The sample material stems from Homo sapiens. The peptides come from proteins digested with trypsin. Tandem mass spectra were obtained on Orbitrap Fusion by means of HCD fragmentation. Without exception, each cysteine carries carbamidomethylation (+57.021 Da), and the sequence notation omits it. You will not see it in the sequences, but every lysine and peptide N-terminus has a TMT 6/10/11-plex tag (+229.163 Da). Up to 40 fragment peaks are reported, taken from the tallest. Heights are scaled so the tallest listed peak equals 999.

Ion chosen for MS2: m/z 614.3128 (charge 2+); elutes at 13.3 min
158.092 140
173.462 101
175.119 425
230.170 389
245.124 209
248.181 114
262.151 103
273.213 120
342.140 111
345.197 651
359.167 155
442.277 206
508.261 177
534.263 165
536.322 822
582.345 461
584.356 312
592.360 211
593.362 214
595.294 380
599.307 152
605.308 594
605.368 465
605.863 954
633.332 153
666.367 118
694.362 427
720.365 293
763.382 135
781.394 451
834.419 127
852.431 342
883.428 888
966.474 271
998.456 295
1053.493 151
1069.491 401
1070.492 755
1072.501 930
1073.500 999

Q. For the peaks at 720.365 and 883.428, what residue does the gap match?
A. Gap: 163.063 | Match: tyrosine (Y) | Residue mass: 163.063

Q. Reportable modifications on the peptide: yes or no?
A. No modifications to list.

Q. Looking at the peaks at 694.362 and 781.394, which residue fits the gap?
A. The residue matching the gap of 87.032 is serine (S), residue mass 87.032.

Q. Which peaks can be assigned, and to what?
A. {"y1": 175.119, "y2": 262.151, "y5": 534.263, "y6": 633.332, "y7": 720.365, "y8": 883.428, "b1": 345.197, "b2": 508.261, "b3": 595.294, "b4": 694.362, "b5": 781.394, "b6": 852.431, "b7": 966.474, "y1-17": 158.092, "y2-17": 245.124, "y3-17": 359.167, "b5-18": 763.382, "b6-18": 834.419, "a4": 666.367, "precursor-18^2+": 605.308, "whole tag": 230.170}

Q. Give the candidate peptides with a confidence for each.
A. DYSVSANSR
Match confidence: 99%

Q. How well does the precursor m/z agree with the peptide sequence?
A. By calculation the m/z is 614.3120, which means an error of +1.3 ppm.

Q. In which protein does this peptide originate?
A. L-lactate dehydrogenase C chain (LDHC, P07864), residues 82 to 90.

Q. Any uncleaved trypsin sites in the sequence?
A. The peptide contains none.

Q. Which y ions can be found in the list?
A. y1, y2, y5, y6, y7 and y8.